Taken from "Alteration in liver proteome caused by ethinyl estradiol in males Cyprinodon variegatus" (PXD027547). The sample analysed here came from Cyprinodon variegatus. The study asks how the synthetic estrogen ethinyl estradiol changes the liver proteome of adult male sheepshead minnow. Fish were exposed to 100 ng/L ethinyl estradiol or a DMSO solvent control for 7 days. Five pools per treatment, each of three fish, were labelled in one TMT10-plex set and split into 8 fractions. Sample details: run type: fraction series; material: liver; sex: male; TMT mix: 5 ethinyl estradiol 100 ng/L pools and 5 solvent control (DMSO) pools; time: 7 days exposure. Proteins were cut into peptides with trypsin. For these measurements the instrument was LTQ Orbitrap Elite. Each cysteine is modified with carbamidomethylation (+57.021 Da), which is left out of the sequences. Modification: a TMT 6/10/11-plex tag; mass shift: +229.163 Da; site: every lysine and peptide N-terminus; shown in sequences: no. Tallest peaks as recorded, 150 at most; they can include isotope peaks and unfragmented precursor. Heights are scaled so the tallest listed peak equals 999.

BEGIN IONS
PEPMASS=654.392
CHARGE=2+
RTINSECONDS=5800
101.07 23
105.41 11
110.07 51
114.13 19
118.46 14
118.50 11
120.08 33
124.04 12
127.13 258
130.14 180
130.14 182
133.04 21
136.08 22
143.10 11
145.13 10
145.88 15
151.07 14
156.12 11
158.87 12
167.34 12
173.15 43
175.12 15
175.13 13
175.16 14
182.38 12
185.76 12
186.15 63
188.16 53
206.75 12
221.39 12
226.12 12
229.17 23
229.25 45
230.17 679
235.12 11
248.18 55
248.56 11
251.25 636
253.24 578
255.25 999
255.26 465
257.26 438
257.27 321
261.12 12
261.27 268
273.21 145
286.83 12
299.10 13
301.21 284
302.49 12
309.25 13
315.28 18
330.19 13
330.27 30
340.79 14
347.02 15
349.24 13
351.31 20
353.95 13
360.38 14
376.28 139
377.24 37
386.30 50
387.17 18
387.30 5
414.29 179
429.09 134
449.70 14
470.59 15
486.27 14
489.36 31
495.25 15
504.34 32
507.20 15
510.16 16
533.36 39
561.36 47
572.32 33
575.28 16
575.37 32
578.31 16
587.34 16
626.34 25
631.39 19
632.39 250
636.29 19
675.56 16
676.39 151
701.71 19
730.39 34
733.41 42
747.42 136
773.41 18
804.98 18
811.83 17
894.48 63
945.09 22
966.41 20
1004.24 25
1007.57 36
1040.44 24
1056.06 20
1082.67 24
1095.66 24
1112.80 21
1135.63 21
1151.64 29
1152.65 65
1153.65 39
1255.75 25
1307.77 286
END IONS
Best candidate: ALFN[+0.9840]GAQK (0.99)
Modified residues: deamidation on N4
Chemical formula: C54[13C]8H100N12[15N]2O16
Theoretical neutral mass: 1306.7651 Da
Matched intensity: 38%
Backbone bonds with an ion: 7 of 7
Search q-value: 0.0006
Precursor neutral mass: 1306.769 Da
Annotation: 101.07 (immonium Q) | 120.08 (immonium F) | 127.13 (tag reporter) | 130.14 (tag reporter) | 130.14 (tag reporter) | 230.17 (tag ion) | 273.21 (a1+) | 301.21 (b1+) | 376.28 (y1+) | 386.30 (a2+) | 387.30 (a2+ isotope) | 414.29 (b2+) | 504.34 (y2+) | 533.36 (a3+) | 561.36 (b3+) | 575.37 (y3+) | 632.39 (y4+) | 676.39 (b4+) | 730.39 (y5-NH3+) | 733.41 (b5+) | 747.42 (y5+) | 894.48 (y6+) | 1007.57 (y7+) | 1307.77 (parent+)